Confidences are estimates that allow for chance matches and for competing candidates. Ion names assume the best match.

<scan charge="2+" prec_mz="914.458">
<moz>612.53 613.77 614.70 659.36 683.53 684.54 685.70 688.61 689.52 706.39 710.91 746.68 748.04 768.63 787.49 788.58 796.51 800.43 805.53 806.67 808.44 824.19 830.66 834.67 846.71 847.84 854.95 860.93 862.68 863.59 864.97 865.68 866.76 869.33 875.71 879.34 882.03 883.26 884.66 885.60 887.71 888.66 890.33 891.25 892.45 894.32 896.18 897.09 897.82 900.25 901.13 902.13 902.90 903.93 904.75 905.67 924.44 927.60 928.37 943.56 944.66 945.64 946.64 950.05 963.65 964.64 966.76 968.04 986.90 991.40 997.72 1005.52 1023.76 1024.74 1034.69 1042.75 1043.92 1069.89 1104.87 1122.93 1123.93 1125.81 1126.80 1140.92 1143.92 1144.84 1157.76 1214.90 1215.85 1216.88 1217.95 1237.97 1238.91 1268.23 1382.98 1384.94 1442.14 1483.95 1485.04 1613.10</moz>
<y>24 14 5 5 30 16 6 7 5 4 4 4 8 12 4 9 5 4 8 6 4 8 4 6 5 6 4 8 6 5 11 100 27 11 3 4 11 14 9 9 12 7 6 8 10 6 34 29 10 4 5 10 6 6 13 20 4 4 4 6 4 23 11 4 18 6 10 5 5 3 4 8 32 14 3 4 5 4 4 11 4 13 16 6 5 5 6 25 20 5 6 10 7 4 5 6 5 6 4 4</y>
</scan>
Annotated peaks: 865.68 [y8]; 1023.76 [y10]; 866.76 [y8 iso1]; 945.64 [b9-18]; 905.67 [precursor-18^2+]; 963.65 [b9]; 1024.74 [y10 iso1]; 768.63 [y7]; 1122.93 [y11]; 966.76 [y9]; 788.58 [b7-17]; 805.53 [b7]; 1483.95 [b14]; 1384.94 [y13]; 1157.76 [b11]; 964.64 [b9 iso1]; 862.68 [b8]; 1382.98 [b13]; 787.49 [b7-18]; 1104.87 [y11-18]; 1042.75 [b10-18]; 706.39 [b6]; 1123.93 [y11 iso1]; 1485.04 [b14 iso1]
ID: QSVEFDVGTPPPQTPTK, 0.99
Molecular formula: C81H126N20O28
Calculated monoisotopic mass: 1826.9050 Da
Bonds covered: 9 of 16
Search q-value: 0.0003
Neutral mass: 1826.901 Da

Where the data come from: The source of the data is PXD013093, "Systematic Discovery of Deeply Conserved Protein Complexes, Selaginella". The sample comes from Selaginella moellendorffii. Digestion protease: trypsin. The data come from Orbitrap Fusion Lumos. MS2 resolution: low (0.5 m/z tolerance).